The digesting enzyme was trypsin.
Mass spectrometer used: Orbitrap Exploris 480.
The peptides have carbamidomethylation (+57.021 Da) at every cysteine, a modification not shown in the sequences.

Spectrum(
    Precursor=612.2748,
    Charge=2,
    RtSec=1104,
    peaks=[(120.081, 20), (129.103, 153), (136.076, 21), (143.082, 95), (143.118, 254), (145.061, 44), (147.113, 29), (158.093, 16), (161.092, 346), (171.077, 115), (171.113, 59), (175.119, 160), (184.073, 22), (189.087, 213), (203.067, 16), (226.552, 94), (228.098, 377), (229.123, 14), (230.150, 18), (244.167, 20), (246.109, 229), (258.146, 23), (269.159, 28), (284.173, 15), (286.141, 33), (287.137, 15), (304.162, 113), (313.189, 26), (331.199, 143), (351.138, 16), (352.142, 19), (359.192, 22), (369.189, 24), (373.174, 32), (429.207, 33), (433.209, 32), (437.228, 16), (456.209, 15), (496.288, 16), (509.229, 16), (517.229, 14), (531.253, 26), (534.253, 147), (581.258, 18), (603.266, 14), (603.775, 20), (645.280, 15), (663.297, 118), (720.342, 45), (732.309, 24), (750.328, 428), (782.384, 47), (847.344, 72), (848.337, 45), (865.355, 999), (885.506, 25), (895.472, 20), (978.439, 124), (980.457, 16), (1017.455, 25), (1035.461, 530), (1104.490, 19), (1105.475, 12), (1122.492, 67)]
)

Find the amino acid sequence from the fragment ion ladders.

The precursor at m/z 612.2748, charge 2+, has a neutral mass of 1222.535 Da.

y ladder, starting at 19.018 for water plus a proton, read from the C-terminus:
y1 175.119: +156.101 = R
y2 304.162: +129.043 = E
y3 433.209: +129.047 = E
y4 534.253: +101.044 = T
y5 663.297: +129.044 = E
y6 750.328: +87.031 = S
y7 865.355: +115.027 = D
y8 978.439: +113.084 = L/I
y9 1035.461: +57.022 = G
y10 1122.492: +87.031 = S
Intact peptide (MH+) less the final y ion: 101.05 = T

From the N-terminus, the b series, with one proton (1.007) as its origin:
b2 189.087: +188.080 = maybe G + M, or S + T; order not shown
b3 246.109: +57.022 = G
b4 359.192: +113.083 = L/I

The spectrum is assigned to TSGIDSETEER, calculated mass 1222.531 Da. Note that the steps do not separate L from I.

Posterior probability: 99%
Assignments: 143.12: int GI-CO, 145.06: int SG, 158.09: y1-NH3, 161.09: a2, 171.08: b2-H2O, 171.11: int GI, 175.12: y1, 189.09: b2, 203.07: int DS, 228.10: b3-H2O, 246.11: b3, 258.15: int SGI, 286.14: int GID, 287.14: y2-NH3, 304.16: y2, 331.20: a4, 359.19: b4, 373.17: int SGID, 433.21: y3, 456.21: b5-H2O, 509.23: y9-H2O++, 517.23: y4-NH3, 534.25: y4, 603.27: precursor-H2O++, 645.28: y5-H2O, 663.30: y5, 750.33: y6, 847.34: y7-H2O, 848.34: y7-NH3, 865.36: y7, 978.44: y8, 1017.46: y9-H2O, 1035.46: y9, 1104.49: y10-H2O, 1105.48: y10-NH3, 1122.49: y10